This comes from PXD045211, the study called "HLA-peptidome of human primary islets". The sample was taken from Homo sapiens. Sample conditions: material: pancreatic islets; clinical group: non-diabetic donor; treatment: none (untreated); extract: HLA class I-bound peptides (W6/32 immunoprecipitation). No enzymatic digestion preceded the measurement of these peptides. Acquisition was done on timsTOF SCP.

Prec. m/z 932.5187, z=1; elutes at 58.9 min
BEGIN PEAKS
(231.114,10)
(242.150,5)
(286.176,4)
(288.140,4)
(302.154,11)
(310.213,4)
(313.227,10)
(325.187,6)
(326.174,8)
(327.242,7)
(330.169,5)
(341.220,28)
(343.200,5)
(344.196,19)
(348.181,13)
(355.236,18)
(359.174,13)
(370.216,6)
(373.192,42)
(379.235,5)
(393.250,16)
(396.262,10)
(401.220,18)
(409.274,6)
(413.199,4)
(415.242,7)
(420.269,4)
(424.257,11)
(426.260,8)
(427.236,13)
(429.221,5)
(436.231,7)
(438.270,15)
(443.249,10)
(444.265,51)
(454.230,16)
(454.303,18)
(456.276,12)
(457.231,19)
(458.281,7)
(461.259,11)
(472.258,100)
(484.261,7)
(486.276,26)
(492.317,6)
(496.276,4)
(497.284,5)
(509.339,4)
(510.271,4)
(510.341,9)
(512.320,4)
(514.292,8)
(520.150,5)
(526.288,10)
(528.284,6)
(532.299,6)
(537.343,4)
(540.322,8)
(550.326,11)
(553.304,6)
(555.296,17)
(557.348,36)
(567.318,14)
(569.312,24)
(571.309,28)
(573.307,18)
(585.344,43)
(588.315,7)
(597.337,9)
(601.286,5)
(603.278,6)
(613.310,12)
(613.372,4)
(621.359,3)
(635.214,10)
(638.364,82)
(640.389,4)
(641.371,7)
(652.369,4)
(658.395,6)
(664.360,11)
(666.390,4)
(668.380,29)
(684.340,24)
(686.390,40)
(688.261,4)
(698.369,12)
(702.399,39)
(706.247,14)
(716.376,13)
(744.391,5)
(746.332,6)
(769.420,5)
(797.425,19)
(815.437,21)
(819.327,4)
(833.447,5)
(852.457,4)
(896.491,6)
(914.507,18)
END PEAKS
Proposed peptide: VMLGALTEV 99%
Elemental formula: C41H73N9O13S; Theoretical neutral mass: 931.5049 Da; Bond coverage: 8 of 8; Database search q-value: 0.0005; Organism: Homo sapiens; Observed mass: 931.511 Da; Residues the ladder does not order: none
Identified fragments:
348.181	y3
461.259	y4
532.299	y5
702.399	y7
833.447	y8
231.114	b2
344.196	b3
401.220	b4
472.258	b5
585.344	b6
686.390	b7
815.437	b8
330.169	y3-H2O
443.249	y4-H2O
514.292	y5-H2O
571.309	y6-H2O
567.318	b6-H2O
668.380	b7-H2O
797.425	b8-H2O
444.265	a5
557.348	a6
658.395	a7
914.507	precursor-H2O
242.150	LGA internal
286.176	ALT internal
302.154	MLG internal
343.200	GALT internal
355.236	LGAL internal
373.192	MLGA internal